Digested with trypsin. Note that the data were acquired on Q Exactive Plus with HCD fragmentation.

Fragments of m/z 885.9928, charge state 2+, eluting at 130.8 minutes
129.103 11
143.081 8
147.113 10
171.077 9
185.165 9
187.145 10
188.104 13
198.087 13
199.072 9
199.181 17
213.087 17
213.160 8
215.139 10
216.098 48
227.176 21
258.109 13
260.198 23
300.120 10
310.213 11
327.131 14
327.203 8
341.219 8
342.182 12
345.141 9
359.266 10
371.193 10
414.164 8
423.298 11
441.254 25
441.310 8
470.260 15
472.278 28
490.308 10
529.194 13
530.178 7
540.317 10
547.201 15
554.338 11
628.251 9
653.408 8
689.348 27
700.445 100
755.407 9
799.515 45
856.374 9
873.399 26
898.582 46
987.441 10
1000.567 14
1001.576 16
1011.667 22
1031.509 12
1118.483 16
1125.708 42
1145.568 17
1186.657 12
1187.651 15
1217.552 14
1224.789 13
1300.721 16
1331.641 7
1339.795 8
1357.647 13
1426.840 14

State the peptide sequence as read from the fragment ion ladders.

For precursor m/z 885.9928 and charge 2+: neutral mass 1769.971 Da.

With water plus a proton (19.018) as the starting point, the y ladder from the C-terminus reads:
y1 147.113: +128.095 = K
y2 260.198: +113.085 = L/I
y3 359.266: +99.068 = V
y4 490.308: +131.042 = M
y6 700.445: +210.137 = perhaps L/I + P (order unknown)
y7 799.515: +99.070 = V
y8 898.582: +99.067 = V
y9 1011.667: +113.085 = L/I
y10 1125.708: +114.041 = N
y11 1224.789: +99.081 = V
y13 1426.840: +202.051 = perhaps D + S (order unknown)
From the last y ion to the intact peptide (MH+): 344.14 = a gap (residues unknown)

b series (read from the N-terminus; start 1.007, a proton):
b2 216.098: +215.091 = perhaps N + T, or Q + S (order unknown)
b3 345.141: +129.043 = E
b5 547.201: +202.060 = perhaps A + M, or C + V, or D + S (order unknown)
b ion 873.399: +326.198 = a gap (residues unknown)

Putting the steps together: [gap 215.091]E[gap 202.060]VNLVV[gap 210.137]MVLK. This is not a full sequence. Any L could be I.

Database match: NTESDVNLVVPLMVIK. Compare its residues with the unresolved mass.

NT weighs 215.091, for the gap of 215.091.
SD weighs 202.059, for the gap of 202.060.
PL weighs 210.137, for the gap of 210.137.
Total: 1769.960 Da calculated, 1769.971 Da from the precursor.

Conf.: 0.99
Peak identities: {"y1-18": 129.103, "y1": 147.113, "internal LV-28": 185.165, "a2": 188.104, "b2-18": 198.087, "b2-17": 199.072, "internal LV": 213.160, "b2": 216.098, "y2": 260.198, "internal VPL": 310.213, "b3-18": 327.131, "internal VNL": 327.203, "b3": 345.141, "y3": 359.266, "b4-18": 414.164, "internal VPLM": 441.254, "y4": 490.308, "b5-18": 529.194, "b5-17": 530.178, "b5": 547.201, "internal PLMVI": 554.338, "y6": 700.445, "y7": 799.515, "b8-17": 856.374, "b8": 873.399, "y8": 898.582, "y9": 1011.667, "y10": 1125.708, "y11": 1224.789, "y12": 1339.795, "y13": 1426.840}